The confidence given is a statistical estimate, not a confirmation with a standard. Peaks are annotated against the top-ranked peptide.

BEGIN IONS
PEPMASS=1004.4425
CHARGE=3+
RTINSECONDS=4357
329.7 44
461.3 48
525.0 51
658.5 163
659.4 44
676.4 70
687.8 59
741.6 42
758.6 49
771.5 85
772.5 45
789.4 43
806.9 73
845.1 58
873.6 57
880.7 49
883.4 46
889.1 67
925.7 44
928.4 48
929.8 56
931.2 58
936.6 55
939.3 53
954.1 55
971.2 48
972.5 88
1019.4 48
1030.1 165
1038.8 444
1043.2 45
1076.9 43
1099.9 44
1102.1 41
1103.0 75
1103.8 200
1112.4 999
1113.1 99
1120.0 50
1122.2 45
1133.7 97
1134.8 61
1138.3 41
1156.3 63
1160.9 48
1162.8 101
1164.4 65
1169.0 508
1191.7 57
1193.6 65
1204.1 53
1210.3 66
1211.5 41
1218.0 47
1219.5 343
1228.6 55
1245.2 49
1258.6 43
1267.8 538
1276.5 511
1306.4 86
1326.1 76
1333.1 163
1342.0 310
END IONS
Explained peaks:
y15++: 931.2
y17++: 1038.8
y18++: 1112.4
y19++: 1169.0
y20++: 1219.5
y21++: 1276.5
y22++: 1342.0
b4+: 461.3
b6+: 676.4
b7+: 789.4
b8+: 936.6
y16-H2O++: 972.5
b6-H2O+: 658.5
b7-H2O+: 771.5
b10-H2O+: 1133.7
y22-NH3++ or y22-H2O++: 1333.1
b7-H2O+ isotope: 772.5
b10-H2O+ isotope: 1134.8
Proposed sequence: [+27.9949]-STLMNTLFNTTFETEEASHHEEC[+57.0215]VR (speculative) or S[+27.9949]TLMNTLFNTTFETEEASHHEEC[+57.0215]VR (speculative) or ST[+27.9949]LMNTLFNTTFETEEASHHEEC[+57.0215]VR (speculative)
The doubt is over which residue is modified.

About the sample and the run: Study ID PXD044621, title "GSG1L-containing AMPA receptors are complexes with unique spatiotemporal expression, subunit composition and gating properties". The sample originates from Rattus norvegicus. Conditions of this sample: material: brain membranes; extract: affinity purified protein complexes, in-gel tryptic digest. The digestion used trypsin. The experiment used LTQ Orbitrap Elite as its mass spectrometer. MS2 resolution: low (0.5 m/z tolerance).